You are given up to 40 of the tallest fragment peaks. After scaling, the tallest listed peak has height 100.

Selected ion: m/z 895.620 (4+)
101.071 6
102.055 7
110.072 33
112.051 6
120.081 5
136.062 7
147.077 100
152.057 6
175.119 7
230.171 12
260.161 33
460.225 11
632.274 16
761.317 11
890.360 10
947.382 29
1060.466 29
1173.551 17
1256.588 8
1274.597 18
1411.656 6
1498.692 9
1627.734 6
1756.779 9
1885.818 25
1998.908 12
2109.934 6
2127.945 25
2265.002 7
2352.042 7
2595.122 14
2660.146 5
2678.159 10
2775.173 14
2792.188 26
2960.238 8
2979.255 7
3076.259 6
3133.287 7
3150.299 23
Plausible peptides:
1. [+229.1629]-DDGDEEGLLTHSEEELEHSQDT[+79.9663]DADDGALQ 0.70
2. [+229.1629]-DDGDEEGLLTHSEEELEHS[+79.9663]QDTDADDGALQ 0.25
Localization is not certain.
Source protein: RNA-binding protein Raly (RALY, Q9UKM9) | Protein positions: 277-306
Marked peaks (best match): y_1 (147.077); y_2 (260.161); b_2 (460.225); b_4 (632.274); b_5 (761.317); b_6 (890.360); b_7 (947.382); b_8 (1060.466); b_9 (1173.551); b_10 (1274.597); b_11 (1411.656); b_12 (1498.692); b_13 (1627.734); b_14 (1756.779); b_15 (1885.818); b_16 (1998.908); b_17 (2127.945); b_18 (2265.002); b_19 (2352.042); b_21 (2595.122); b_10-H2O (1256.588); b_17-H2O (2109.934); b_22-H3PO4 (2678.159); b_25-H3PO4 (2979.255); imm. Q (101.071); imm. E (102.055); imm. H (110.072); tag ion (230.171)

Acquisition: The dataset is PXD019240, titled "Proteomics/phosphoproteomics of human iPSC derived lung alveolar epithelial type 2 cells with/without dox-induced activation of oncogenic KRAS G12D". Taxonomy: Homo sapiens. Sample details: strain: iPSC line with NKX2-1 GFP and SFTPC tdTomato reporters; material: iPSC-derived alveolar epithelial type 2 cells; genotype: doxycycline-inducible KRAS G12D in AAVS1; extract: phosphopeptide enrichment; tmt mix: doxycycline vs vehicle. Digestion protease: trypsin. Recorded on Q Exactive HF-X. Peaks come from MaxQuant's processed lists, in which most multiply charged fragments are given as 1+.